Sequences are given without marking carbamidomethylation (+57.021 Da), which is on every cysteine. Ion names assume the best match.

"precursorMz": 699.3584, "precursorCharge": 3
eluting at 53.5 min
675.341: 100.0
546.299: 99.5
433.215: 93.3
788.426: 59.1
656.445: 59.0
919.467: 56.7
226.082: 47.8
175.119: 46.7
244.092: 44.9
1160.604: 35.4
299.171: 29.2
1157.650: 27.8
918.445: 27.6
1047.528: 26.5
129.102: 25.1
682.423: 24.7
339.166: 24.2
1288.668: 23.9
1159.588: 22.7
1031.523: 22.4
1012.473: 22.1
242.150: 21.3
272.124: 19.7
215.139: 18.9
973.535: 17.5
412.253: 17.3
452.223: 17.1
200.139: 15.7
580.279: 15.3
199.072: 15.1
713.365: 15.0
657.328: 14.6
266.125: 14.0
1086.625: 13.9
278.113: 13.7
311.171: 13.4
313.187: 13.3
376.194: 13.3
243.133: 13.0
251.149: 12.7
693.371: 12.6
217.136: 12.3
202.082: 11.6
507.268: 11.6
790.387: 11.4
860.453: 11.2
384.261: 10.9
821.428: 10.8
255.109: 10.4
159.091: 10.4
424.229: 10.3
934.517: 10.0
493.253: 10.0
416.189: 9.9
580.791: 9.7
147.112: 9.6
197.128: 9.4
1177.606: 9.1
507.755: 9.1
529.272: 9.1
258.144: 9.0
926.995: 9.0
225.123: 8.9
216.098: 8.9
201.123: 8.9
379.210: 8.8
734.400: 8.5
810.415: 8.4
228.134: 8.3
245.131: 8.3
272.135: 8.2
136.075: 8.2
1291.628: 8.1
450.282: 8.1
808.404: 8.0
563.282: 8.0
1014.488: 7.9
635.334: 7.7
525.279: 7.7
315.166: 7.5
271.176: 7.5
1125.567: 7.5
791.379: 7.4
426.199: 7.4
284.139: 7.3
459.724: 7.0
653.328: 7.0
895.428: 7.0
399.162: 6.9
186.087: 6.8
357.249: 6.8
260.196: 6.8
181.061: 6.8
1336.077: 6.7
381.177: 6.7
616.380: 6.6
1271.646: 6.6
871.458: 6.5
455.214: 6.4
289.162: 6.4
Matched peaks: 175.119: y1, 200.139: int(NL-CO), 201.123: int(LS), 202.082: int(SN), 215.139: int(LE-CO), 216.098: a2, 217.136: int(ML-CO), 225.123: int(LE-H2O), 226.082: b2-H2O, 228.134: int(NL), 242.150: int(QL), 243.133: int(LE), 244.092: b2, 245.131: int(ML), 251.149: int(LH), 258.144: int(LGS), 266.125: int(HQ), 272.135: y2-NH3, 289.162: y2, 315.166: int(NLS), 339.166: b3-H2O, 376.194: y3, 379.210: int(LHQ), 416.189: y4-NH3, 426.199: b4-H2O, 433.215: y4, 452.223: int(SNLH), 459.724: b8-H2O(2+), 493.253: int(NLHQ), 507.268: int(HQLQ), 529.272: y5-NH3, 546.299: y5, 580.791: b10-NH3(2+), 653.328: b6-H2O, 657.328: y6-H2O, 675.341: y6, 713.365: y12(2+), 788.426: y7, 790.387: b7-H2O, 918.445: b8-H2O, 919.467: y8, 926.995: y16(2+), 1031.523: b9-H2O, 1047.528: y9, 1159.588: b10-H2O, 1160.604: y10, 1177.606: b10, 1271.646: y11-NH3, 1288.668: y11
Proposed peptide: ENLSNLHQLQMLELGSNR
Conf.: very high, 99%
Close rivals: none
Mods: none
Formula: C87H146N28O30S
Calculated mass: 2095.0480 Da
Error: +2.5 ppm
Explained intensity: 64%
Bond coverage: 13 of 17
Protein: Protein phosphatase 1 regulatory subunit 7 (PPP1R7, Q15435)
Species: Homo sapiens
Precursor neutral mass: 2095.053 Da

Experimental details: Species sampled: Homo sapiens. The sample: clinical group: histologically normal; time: adult; material: monocytes; extract: basic reversed-phase peptide fractionation; method: basic reversed-phase fractionation, LTQ Orbitrap Elite; fraction: 23. Fragmentation type: HCD.